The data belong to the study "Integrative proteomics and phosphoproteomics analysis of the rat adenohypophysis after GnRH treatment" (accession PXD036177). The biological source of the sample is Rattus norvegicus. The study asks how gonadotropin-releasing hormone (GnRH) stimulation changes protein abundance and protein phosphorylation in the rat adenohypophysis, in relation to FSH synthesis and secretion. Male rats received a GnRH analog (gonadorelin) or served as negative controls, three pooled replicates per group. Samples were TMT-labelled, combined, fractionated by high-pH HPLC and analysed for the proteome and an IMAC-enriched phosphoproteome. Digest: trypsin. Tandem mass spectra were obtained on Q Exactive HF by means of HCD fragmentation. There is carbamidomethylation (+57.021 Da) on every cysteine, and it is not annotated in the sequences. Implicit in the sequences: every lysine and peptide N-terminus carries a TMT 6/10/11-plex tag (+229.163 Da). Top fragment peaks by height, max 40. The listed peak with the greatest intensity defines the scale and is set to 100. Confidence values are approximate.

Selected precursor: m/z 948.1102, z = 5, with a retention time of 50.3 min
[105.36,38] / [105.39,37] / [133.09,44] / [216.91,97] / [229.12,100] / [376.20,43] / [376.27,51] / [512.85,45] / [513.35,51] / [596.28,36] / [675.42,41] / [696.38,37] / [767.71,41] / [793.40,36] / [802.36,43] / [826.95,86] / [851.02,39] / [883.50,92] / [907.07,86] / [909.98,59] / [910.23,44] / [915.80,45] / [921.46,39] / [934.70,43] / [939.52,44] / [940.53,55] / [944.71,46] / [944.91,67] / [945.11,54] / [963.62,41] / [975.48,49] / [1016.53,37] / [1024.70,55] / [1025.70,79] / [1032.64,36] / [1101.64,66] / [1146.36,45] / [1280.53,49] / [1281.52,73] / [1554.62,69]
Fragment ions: y1 +K = 376.27 | y4 +LGE = 675.42 | y8 = 1101.64 | y12^2 = 907.07 | y13^2 +L = 963.62 | b21^3 = 975.48 | precursor-NH3^5 = 944.71 | precursor-NH3^5+i = 944.91 | precursor-NH3^5+2i = 945.11
Possible identities: {"ESKDENFFESQDSINALCTHLLQLKPITDLGEK": "60%"}
Measured neutral mass: 4735.515 Da